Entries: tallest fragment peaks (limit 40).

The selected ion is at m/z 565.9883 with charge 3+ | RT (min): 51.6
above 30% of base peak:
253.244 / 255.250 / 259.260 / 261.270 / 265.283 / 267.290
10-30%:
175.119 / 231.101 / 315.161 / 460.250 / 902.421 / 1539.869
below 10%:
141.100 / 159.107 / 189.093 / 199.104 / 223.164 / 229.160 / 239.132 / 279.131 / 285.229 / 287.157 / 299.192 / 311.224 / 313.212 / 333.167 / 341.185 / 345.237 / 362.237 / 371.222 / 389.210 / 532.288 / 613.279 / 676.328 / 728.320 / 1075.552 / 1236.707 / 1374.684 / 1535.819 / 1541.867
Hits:
* (+304.21)-GK(+304.21)PETDAVDR | fairly high
Mods: a TMTpro tag on the N-terminus and a TMTpro tag on K2; Molecular formula: C60[13C]14H124N16[15N]4O24; Mass error: -1.0 ppm; Explained intensity: 10%; Bonds covered: 6 of 9; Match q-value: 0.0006; Measured neutral mass: 1694.943 Da
Ions assigned: 175.119 (y1), 362.237 (b1), 389.210 (y3), 460.250 (y4), 676.328 (y6), 902.421 (y8), 1236.707 (b6)

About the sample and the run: Organism(s): Cricetulus griseus. Recorded for this sample: run type: fraction series; strain: CHO-K1 GS; material: cells; extract: tryptic peptides, high pH reversed-phase fraction; fraction: fraction 2. Proteins were digested with trypsin. Spectra from timsTOF Pro.